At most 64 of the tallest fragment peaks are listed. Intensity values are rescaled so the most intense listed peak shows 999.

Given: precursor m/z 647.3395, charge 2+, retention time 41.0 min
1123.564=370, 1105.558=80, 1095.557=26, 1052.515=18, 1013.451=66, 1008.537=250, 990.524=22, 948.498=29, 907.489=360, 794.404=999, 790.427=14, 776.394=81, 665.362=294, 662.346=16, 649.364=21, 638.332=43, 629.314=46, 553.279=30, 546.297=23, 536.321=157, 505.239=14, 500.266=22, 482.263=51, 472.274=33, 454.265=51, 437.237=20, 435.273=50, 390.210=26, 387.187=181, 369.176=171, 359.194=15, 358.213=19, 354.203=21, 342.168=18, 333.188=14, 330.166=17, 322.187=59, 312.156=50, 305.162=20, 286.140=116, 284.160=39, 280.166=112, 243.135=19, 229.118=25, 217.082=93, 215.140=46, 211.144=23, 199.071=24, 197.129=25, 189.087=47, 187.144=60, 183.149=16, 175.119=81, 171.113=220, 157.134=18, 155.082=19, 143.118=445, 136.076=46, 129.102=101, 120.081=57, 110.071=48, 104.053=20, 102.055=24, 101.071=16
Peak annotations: y1 (175.119) | y2 (322.187) | y3 (435.273) | y4 (536.321) | y5 (665.362) | y5^2 (333.188) | y6 (794.404) | y7 (907.489) | y8 (1008.537) | y9 (1123.564) | b2 (171.113) | b3 (286.140) | b4 (387.187) | b5 (500.266) | b6 (629.314) | y2-NH3 (305.162) | y6-H2O (776.394) | y8-H2O (990.524) | y9-H2O (1105.558) | y9-H2O^2 (553.279) | b4-H2O (369.176) | b5-H2O (482.263) | a2 (143.118) | a4 (359.194) | a5 (472.274) | p-H2O^2 (638.332) | int TI-CO (187.144) | int DT-CO (189.087) | int TI-H2O (197.129) | int DT-H2O (199.071) | int TI (215.140) | int DT (217.082) | int LD (229.118) | int IE (243.135) | int LDT-H2O (312.156) | int LDT (330.166) | imm(E) (102.055) | imm(F) (120.081)
Best hit: GLDTIEETLFR
Estimated probability: 99%
Formula: C57H92N14O20; Monoisotopic mass: 1292.6612 Da; Explained intensity: 85%; Backbone bonds with an ion: 9 of 10; Protein match: LAO/AO transport system ATPase (Amuc_2020, B2UP59); Observed mass: 1292.664 Da; Order taken from the database: G1-L2
Further peaks fit a co-eluting peptide: HADLVLPGVTYAEKFGTMINVTGR (4+, m/z 648.09): y5 (546.297) | b6 (649.364) | y7 (790.427) | y9 (948.498) | y10 (1095.557)

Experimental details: Organism: Akkermansia muciniphila ATCC BAA-835. Recorded for this sample: strain: MucT (ATCC BAA-835); material: cells; medium: basal medium; treatment: vehicle control; time: 21 h. The proteins underwent trypsin digestion. The instrument was Orbitrap Exploris 480, and the fragmentation method was HCD.